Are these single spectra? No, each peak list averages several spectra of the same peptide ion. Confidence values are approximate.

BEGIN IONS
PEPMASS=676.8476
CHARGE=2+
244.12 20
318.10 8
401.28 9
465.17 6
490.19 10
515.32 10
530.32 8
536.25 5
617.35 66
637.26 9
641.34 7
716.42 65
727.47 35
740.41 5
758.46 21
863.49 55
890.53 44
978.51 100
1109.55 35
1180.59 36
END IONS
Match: TAAMDFVSELIR (99%)
Modifications: none
Elemental formula: C59H97N15O19S
Calculated monoisotopic mass: 1351.6806 Da
Explained intensity: 77%
Bond coverage: 8 of 11
Peaks accounted for: 978.51 = y_8 | 617.35 = y_5 | 716.42 = y_6 | 863.49 = y_7 | 1180.59 = y_10 | 1109.55 = y_9 | 244.12 = b_3 | 490.19 = b_5 | 401.28 = y_3 | 637.26 = b_6 | 530.32 = y_4 | 318.10 = internal AMD | 465.17 = internal AMDF

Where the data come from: Sample organism: Zea mays. The technique used to fragment the peptides was CID.